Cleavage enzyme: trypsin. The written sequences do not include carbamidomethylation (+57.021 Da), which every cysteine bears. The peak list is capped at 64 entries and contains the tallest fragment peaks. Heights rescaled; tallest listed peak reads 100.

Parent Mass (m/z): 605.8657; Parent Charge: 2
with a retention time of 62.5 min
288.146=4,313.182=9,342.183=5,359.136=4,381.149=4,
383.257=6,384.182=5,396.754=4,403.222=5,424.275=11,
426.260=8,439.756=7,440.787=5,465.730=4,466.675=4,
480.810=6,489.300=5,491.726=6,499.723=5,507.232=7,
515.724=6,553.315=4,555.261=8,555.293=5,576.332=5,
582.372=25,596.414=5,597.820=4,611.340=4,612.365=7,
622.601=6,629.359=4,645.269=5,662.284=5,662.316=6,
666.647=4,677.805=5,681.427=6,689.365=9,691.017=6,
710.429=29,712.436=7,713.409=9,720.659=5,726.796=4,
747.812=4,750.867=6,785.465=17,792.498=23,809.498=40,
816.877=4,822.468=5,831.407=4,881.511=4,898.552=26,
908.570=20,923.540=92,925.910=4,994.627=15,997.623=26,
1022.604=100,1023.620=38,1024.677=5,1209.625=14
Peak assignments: 629.36 [y6+], 785.47 [y7+], 898.55 [y8+], 997.62 [y9+], 313.18 [b3+], 426.26 [b4+], 582.37 [b5+], 792.50 [b7+], 396.75 [b7++], 923.54 [b8+], 1022.60 [b9+], 881.51 [y8-NH3+], 342.18 [PLM internal]
Potential peptides:
1) NVVLRPLMVVA [secure]
Mods: none; Calculated mass: 1209.7267 Da; Intensity explained: 46%; Bonds covered: 7 of 10; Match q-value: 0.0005